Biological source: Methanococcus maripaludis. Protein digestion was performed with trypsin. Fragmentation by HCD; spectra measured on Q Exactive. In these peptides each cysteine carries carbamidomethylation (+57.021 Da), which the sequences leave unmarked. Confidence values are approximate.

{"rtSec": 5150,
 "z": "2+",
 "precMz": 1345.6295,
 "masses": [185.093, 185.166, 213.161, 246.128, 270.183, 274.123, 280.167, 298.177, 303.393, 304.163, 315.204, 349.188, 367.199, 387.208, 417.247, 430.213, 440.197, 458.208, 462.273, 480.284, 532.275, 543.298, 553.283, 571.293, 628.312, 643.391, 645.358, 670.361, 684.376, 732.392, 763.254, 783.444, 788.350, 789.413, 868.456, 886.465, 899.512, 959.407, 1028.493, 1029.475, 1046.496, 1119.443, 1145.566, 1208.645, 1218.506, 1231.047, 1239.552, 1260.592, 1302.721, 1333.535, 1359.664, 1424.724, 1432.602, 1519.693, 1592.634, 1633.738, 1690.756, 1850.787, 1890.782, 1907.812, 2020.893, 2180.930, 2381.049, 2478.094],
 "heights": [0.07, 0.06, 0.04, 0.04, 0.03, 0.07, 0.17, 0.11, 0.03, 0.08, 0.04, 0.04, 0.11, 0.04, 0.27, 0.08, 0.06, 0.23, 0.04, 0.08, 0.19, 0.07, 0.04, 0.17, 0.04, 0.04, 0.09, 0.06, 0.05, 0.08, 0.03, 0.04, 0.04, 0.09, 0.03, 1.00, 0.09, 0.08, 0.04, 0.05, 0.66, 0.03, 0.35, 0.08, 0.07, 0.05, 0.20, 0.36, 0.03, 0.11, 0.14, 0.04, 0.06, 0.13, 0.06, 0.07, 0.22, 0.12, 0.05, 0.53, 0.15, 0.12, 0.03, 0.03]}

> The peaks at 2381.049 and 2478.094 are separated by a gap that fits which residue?
The two peaks differ by 97.045; this matches proline (P), residue mass 97.053.

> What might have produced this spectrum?
IVPSLCIGCGNCVDVCPGSIDLER 0.99

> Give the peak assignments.
int(PS) 185.09, a2 185.17, b2 213.16, int(LC-CO) 246.13, int(LC) 274.12, int(PSL-H2O) 280.17, int(PSL) 298.18, y2 304.16, int(LCI) 387.21, y3 417.25, int(PSLC) 458.21, y4 532.28, int(PSLCI) 571.29, int(PSLCIG) 628.31, y5 645.36, b6 670.36, y6 732.39, b7 783.44, y7 789.41, y8-H2O 868.46, y8 886.47, y9-H2O 1028.49, y9-NH3 1029.48, y9 1046.50, y10 1145.57, y22-NH3(2+) 1231.05, y22(2+) 1239.55, y11 1260.59, y12 1359.66, y13 1519.69, y14 1633.74, y15 1690.76, y16 1850.79, y17-NH3 1890.78, y17 1907.81, y18 2020.89, y19 2180.93, y21 2381.05, y22 2478.09

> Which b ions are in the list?
b2, b6 and b7.

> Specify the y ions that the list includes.
y2, y3, y4, y5, y6, y7, y8, y9, y10, y11, y12, y13, y14, y15, y16, y17, y18, y19, y21 and y22.